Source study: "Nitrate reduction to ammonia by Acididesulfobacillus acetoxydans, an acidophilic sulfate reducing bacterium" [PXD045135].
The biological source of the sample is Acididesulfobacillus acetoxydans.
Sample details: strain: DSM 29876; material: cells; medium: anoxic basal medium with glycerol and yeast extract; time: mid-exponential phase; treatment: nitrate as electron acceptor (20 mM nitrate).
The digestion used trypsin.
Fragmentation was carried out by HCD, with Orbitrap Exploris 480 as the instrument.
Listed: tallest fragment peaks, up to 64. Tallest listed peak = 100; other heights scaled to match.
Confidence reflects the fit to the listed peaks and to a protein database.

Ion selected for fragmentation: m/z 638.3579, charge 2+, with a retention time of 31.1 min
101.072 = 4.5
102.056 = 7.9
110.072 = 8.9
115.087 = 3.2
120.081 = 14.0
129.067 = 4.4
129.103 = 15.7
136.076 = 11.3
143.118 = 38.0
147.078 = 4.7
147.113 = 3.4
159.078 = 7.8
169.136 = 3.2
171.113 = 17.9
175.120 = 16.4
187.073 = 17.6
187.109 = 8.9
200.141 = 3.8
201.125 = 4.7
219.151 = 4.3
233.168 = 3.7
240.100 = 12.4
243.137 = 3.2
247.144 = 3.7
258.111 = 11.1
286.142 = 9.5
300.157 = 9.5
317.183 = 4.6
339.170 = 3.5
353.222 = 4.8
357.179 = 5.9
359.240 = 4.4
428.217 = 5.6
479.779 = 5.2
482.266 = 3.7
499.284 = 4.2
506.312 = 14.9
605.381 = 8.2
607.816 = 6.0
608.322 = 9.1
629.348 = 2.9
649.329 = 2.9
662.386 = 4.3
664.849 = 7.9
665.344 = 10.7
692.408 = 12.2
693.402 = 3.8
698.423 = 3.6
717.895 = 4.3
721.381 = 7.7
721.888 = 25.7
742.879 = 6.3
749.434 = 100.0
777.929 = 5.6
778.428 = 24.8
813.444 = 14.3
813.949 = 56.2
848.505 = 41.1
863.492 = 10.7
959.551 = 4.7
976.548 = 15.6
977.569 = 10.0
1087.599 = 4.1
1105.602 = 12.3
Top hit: GIEQVGSVFALR 0.99
PTMs: none
Explained intensity: 53%
Bond coverage: 9 of 11
Taxon: Acididesulfobacillus acetoxydans
Order taken from the database: G1-I2, A10-L11
Explained peaks:
101.072 = 4.5 (immonium Q)
102.056 = 7.9 (immonium E)
110.072 = 8.9 (?)
115.087 = 3.2 (?)
120.081 = 14.0 (immonium F)
129.067 = 4.4 (?)
129.103 = 15.7 (?)
136.076 = 11.3 (?)
143.118 = 38.0 (a2)
147.078 = 4.7 (?)
147.113 = 3.4 (?)
159.078 = 7.8 (?)
169.136 = 3.2 (?)
171.113 = 17.9 (b2)
175.120 = 16.4 (y1)
187.073 = 17.6 (?)
187.109 = 8.9 (internal SV)
200.141 = 3.8 (?)
201.125 = 4.7 (?)
219.151 = 4.3 (internal VF-CO)
233.168 = 3.7 (?)
240.100 = 12.4 (internal EQ-H2O)
243.137 = 3.2 (internal IE)
247.144 = 3.7 (internal VF)
258.111 = 11.1 (internal EQ)
286.142 = 9.5 (?)
300.157 = 9.5 (b3)
317.183 = 4.6 (?)
339.170 = 3.5 (internal EQV-H2O)
353.222 = 4.8 (?)
357.179 = 5.9 (internal EQV)
359.240 = 4.4 (y3)
428.217 = 5.6 (b4)
479.779 = 5.2 (y9-H2O²⁺)
482.266 = 3.7 (?)
499.284 = 4.2 (?)
506.312 = 14.9 (y4)
605.381 = 8.2 (y5)
607.816 = 6.0 (?)
608.322 = 9.1 (?)
629.348 = 2.9 (precursor-H2O²⁺)
649.329 = 2.9 (?)
662.386 = 4.3 (?)
664.849 = 7.9 (?)
665.344 = 10.7 (?)
692.408 = 12.2 (y6)
693.402 = 3.8 (?)
698.423 = 3.6 (?)
717.895 = 4.3 (?)
721.381 = 7.7 (?)
721.888 = 25.7 (?)
742.879 = 6.3 (?)
749.434 = 100.0 (y7)
777.929 = 5.6 (?)
778.428 = 24.8 (?)
813.444 = 14.3 (?)
813.949 = 56.2 (?)
848.505 = 41.1 (y8)
863.492 = 10.7 (?)
959.551 = 4.7 (?)
976.548 = 15.6 (y9)
977.569 = 10.0 (?)
1087.599 = 4.1 (y10-H2O)
1105.602 = 12.3 (y10)